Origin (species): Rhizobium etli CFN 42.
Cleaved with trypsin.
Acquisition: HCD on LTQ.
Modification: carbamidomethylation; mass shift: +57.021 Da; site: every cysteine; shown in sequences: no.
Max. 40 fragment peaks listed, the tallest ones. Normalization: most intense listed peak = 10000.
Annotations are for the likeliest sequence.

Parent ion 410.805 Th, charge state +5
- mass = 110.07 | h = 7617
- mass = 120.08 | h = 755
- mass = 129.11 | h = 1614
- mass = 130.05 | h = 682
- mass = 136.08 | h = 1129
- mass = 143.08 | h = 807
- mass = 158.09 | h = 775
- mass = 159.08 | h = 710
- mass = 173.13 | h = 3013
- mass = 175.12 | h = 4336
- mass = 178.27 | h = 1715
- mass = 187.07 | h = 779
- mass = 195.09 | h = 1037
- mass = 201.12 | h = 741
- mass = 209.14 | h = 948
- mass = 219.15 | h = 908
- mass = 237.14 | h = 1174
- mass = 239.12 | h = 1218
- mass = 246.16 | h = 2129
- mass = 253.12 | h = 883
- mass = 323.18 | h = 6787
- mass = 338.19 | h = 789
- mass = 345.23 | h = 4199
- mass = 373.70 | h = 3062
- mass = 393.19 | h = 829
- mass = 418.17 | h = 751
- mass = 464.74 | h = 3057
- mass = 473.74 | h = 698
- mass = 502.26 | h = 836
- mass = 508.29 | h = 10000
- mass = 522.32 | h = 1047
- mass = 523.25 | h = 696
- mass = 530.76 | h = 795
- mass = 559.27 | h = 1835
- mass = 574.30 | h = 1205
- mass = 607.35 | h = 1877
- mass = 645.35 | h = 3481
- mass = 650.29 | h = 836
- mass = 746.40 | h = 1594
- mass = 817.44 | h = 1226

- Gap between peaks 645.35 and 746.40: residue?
  The separation is 101.05, consistent with threonine (T) at residue mass 101.05.

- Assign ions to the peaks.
  y4 508.29, imm H 110.07, y5^2 323.18, y1 175.12, y3 345.23, y5 645.35, y6^2 373.70, y8-H2O^2 464.74, internal-TV-CO 173.13, y2 246.16, y11^2 559.27, y6 746.40, y7 817.44, internal-TH 239.12, internal-VH 237.14, imm Y 136.08, internal-GH 195.09, internal-VH-CO 209.14, y9^2 502.26, y10^2 530.76, internal-TVH 338.19, internal-GE 187.07, y1-NH3 158.09, internal-TV 201.12, internal-TG 159.08, y8^2 473.74

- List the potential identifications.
  NTVHVGHSTGGGEATHYVAR (very high)